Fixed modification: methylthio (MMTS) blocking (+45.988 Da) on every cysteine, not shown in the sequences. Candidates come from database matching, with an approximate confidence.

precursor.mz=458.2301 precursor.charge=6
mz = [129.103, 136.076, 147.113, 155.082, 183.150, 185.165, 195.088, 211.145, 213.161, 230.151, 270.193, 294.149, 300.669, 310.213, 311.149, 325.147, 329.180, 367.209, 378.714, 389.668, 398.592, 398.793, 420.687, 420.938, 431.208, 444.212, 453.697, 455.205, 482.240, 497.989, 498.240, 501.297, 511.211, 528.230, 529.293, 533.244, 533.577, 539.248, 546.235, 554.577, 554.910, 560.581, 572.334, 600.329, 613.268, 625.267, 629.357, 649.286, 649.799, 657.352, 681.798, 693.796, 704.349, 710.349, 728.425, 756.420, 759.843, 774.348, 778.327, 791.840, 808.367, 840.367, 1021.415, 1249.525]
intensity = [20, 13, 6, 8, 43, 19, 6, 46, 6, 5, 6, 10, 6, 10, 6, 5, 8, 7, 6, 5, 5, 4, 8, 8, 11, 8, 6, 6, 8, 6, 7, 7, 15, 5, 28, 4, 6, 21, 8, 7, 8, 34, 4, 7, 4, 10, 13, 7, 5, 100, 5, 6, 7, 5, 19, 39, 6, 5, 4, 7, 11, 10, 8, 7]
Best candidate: RIMGAAGVPLVPGYHGHEQDIDHM(ox)K
Probability: 99%
Calculated monoisotopic mass: 2743.3323 Da
Error: +1.7 ppm
Intensity explained: 78%
Bonds covered: 14 of 24
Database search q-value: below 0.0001
Observed mass: 2743.337 Da
Fragment assignments: 657.352 -> b7, 211.145 -> int PL, 183.150 -> int PL-CO, 756.420 -> b8, 560.581 -> y14^3, 529.293 -> b5, 129.103 -> y1-H2O, 728.425 -> a8, 185.165 -> int LV-CO, 629.357 -> a7, 136.076 -> immonium Y, 431.208 -> y3, 808.367 -> y14-CH4SO^2, 840.367 -> y14^2, 294.149 -> y2, 310.213 -> int VPL, 155.082 -> int PG, 329.180 -> b7^2, 546.235 -> y4, 482.240 -> y4-CH4SO, 600.329 -> b6, 501.297 -> a5, 791.840 -> y13^2, 367.209 -> y3-CH4SO, 649.286 -> int PGYHGH, 378.714 -> b8^2, 759.843 -> y13-CH4SO^2, 213.161 -> int LV, 147.113 -> y1, 195.088 -> int HG, 300.669 -> b6^2, 455.205 -> int PGYH, 270.193 -> b2, 681.798 -> y11^2, 649.799 -> y11-CH4SO^2, 774.348 -> y6, 710.349 -> y6-CH4SO, 230.151 -> y2-CH4SO, 528.230 -> y13^3, 613.268 -> y10^2, 572.334 -> a6

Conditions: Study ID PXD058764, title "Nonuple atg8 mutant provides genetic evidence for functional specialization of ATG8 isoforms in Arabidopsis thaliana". Organism: Arabidopsis thaliana. Experimental condition: strain: Col-0; material: seedlings, 7-day-old; extract: streptavidin pull-down of biotinylated proteins, on-bead trypsin digest. Enzyme: trypsin. Instrument: Orbitrap Exploris 480, HCD.